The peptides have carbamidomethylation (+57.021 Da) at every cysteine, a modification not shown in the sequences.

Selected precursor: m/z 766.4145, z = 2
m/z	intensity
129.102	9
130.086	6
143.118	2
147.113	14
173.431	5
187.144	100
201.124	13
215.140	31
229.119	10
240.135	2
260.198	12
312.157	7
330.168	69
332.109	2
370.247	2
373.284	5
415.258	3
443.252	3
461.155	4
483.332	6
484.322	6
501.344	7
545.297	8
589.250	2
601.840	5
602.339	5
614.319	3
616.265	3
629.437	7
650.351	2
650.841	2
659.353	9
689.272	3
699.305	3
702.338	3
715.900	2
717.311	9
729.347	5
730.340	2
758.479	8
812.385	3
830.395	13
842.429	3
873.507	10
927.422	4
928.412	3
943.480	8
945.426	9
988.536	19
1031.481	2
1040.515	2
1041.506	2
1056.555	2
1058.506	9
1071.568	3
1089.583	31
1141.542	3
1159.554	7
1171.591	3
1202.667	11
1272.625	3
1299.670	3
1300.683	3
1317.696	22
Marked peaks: 147.113 is y1 +K | 260.198 is y2 +L | 373.284 is y3 +I | 501.344 is y4 +Q | 629.437 is y5 +K | 758.479 is y6 +E | 873.507 is y7 +D | 988.536 is y8 +D | 1089.583 is y9 +T | 545.297 is y9^2+ | 1202.667 is y10 +L | 601.840 is y10^2+ | 1317.696 is y11 +D | 659.353 is y11^2+ | 715.900 is y12^2+ +L | 215.140 is b2 +TL | 330.168 is b3 +D | 443.252 is b4 +L | 1159.554 is b10 | 1272.625 is b11 +I | 129.102 is y1-H2O | 130.086 is y1-NH3 | 483.332 is y4-H2O | 1071.568 is y9-H2O | 1300.683 is y11-NH3 | 650.351 is y11-H2O^2+ | 650.841 is y11-NH3^2+ | 312.157 is b3-H2O | 1141.542 is b10-H2O | 187.144 is a2 | 415.258 is a4 | 201.124 is internal LD-CO | 229.119 is internal LD | 332.109 is internal TDD | 370.247 is internal KQI | 461.155 is internal TDDE | 602.339 is y10^2+ 13C
Top candidate: TLDLTDDEKQILK, 99%
Chemical formula: C66H114N16O25 | Theoretical neutral mass: 1530.8141 Da | Precursor error: +0.2 ppm | Matched intensity: 80% | Bond coverage: 12 of 12 | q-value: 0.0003 | Source protein: Ribosome-binding ATPase YchF (ychF, D5RB30) | Residues: 180-192 | Organism: Fusobacterium nucleatum | Stretches of unproven order: none

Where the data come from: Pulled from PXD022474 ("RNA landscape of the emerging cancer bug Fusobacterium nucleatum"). Source organism: Fusobacterium nucleatum subsp. nucleatum ATCC 23726. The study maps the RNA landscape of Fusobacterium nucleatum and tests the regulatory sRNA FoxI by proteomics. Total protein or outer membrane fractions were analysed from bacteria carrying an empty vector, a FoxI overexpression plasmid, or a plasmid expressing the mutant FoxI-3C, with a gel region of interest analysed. The peptides result from digestion with trypsin. Instrument: Orbitrap Fusion, HCD.